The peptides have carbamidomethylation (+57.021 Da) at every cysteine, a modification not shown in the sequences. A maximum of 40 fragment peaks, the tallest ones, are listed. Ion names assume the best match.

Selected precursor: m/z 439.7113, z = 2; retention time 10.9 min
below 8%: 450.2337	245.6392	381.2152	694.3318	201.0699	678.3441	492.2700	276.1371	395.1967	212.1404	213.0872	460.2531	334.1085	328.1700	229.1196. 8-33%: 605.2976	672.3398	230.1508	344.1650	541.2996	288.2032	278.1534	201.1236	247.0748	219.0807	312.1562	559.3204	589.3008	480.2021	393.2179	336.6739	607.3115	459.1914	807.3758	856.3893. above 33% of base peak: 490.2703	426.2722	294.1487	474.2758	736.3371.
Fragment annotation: 294.1487 -> y2 | 393.2179 -> y3 | 490.2703 -> y4 | 245.6392 -> y4^2+ | 605.2976 -> y5 | 736.3371 -> y6 | 807.3758 -> y7 | 230.1508 -> y2-64 | 276.1371 -> y2-18 | 426.2722 -> y4-64 | 541.2996 -> y5-64 | 672.3398 -> y6-64 | 312.1562 -> int. DPV | 344.1650 -> int. PVM[Oxidation] | 459.1914 -> int. DPVM[Oxidation]
Hits:
  AAMDPVM[Oxidation]K, 98%
PTMs: oxidation on M7
Molecular formula: C36H63N9O12S2
Calculated mass: 877.4038 Da
Share of listed intensity explained: 61%
Bonds covered: 6 of 7
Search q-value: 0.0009
Neutral mass: 877.408 Da
Stretches of unproven order: M7-K8

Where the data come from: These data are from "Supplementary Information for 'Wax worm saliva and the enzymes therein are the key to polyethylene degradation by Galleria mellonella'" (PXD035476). Derived from Galleria mellonella. The sample: material: saliva; time: larva; medium: beeswax. Digestion protease: trypsin. Spectra were acquired on Q Exactive HF.